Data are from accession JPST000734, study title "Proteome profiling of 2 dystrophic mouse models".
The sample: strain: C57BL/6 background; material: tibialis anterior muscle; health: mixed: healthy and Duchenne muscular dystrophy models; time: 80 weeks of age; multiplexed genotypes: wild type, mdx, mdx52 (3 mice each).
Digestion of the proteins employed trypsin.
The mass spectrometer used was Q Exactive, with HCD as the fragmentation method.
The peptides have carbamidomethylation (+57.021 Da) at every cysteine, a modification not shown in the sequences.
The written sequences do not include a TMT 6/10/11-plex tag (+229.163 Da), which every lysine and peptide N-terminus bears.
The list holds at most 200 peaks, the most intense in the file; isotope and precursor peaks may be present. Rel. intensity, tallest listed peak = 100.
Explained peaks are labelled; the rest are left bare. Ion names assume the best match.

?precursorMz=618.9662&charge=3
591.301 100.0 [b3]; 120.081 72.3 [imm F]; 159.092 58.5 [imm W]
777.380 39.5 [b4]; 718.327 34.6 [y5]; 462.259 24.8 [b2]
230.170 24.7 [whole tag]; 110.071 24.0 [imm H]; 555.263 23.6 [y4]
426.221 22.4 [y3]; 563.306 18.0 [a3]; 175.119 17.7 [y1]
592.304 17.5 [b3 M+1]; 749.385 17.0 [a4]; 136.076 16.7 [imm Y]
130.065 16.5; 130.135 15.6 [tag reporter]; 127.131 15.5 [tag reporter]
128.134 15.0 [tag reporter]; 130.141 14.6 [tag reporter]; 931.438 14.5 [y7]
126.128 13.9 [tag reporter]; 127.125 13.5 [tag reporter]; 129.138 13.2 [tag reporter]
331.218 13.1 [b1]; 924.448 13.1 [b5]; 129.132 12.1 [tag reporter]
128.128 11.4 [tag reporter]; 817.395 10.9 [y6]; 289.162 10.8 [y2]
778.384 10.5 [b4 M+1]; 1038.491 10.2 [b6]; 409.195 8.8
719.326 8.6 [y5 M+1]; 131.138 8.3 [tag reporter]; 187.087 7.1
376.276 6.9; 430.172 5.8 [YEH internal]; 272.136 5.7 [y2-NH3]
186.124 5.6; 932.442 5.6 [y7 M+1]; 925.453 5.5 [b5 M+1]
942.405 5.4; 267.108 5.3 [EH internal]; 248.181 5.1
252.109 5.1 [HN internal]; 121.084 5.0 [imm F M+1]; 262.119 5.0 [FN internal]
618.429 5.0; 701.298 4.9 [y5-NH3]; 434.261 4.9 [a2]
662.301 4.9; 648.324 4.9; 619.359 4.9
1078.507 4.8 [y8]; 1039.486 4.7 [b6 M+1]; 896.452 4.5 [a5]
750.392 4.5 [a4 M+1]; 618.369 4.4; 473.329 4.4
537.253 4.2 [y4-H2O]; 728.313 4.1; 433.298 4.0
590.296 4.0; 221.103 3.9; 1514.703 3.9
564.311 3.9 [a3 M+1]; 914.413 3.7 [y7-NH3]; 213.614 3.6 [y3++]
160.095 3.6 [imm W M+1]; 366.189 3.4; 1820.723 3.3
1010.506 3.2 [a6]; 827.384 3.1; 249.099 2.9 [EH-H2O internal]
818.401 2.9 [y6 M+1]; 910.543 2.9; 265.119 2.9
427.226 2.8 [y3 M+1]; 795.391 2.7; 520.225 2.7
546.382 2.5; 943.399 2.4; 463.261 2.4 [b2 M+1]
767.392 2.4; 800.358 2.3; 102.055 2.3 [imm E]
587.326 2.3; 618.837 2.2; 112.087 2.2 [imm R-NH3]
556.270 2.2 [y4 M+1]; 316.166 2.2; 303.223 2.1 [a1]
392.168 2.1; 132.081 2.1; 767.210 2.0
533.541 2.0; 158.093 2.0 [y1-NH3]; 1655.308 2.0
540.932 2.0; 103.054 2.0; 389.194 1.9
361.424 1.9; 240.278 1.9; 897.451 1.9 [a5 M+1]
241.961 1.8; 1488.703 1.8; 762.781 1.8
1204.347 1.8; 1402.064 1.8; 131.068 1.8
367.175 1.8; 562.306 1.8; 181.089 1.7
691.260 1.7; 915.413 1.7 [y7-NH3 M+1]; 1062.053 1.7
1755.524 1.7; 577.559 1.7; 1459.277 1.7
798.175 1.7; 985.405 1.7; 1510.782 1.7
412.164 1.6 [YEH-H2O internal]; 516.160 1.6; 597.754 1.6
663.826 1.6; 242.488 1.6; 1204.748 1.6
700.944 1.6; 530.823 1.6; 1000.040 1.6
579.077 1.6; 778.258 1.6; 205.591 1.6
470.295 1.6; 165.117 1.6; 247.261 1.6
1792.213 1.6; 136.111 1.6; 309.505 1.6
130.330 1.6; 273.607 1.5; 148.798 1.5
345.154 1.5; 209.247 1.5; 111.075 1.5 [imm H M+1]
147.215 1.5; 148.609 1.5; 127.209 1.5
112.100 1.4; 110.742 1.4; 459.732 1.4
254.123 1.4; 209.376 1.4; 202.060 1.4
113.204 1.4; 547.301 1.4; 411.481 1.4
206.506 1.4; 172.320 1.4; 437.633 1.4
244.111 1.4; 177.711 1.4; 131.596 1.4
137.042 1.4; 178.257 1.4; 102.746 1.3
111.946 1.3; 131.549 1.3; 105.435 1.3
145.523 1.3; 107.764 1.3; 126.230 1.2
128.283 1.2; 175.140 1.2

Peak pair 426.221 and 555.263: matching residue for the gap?
Spacing 129.042 -> glutamate (E), residue mass 129.043.

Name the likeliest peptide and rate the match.
TMEWFNVYEHNR, secure

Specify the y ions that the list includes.
y1, y2, y3, y4, y5, y6, y7 and y8.